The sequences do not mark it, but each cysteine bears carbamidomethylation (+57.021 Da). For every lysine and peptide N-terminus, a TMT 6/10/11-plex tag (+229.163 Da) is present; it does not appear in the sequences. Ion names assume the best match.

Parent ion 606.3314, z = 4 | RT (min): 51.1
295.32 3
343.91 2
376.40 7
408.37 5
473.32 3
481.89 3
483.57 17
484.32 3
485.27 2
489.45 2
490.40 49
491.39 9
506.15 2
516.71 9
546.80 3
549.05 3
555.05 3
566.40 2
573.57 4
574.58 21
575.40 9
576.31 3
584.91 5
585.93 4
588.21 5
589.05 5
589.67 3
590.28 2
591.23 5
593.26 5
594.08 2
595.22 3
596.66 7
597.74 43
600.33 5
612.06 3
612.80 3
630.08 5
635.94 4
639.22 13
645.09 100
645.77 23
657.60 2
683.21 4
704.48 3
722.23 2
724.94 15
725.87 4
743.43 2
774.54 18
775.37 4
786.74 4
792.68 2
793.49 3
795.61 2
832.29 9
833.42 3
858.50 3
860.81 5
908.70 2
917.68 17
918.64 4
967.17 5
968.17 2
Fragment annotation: y1 +K = 376.40; y2 +N = 490.40; b5 = 704.48; b9(2+) = 724.94; b10(2+) +V = 774.54; b11(2+) +D = 832.29; b13(2+) +GN = 917.68; y2 13C = 491.39
Plausible peptides:
1) ATNSTEEEKVDGNVNK	confident
Chemical formula: C93[13C]12H175N24[15N]3O37; Mass error: +0.4 ppm; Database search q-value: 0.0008; Taxon: Homo sapiens; Precursor neutral mass: 2421.296 Da

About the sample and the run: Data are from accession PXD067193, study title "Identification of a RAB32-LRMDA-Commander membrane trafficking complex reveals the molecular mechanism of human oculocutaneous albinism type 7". The sample analysed here came from Homo sapiens. Sample conditions: material: GFP-trap pulldown from cultured cells; treatment: GFP-trap pull-down; method: TMT 10plex, high-pH fractionated, SPS-MS3, Proteome Discoverer result file. The digestion used trypsin. Fragmentation was carried out by CID. Expect fragment mass errors of up to 0.5 m/z.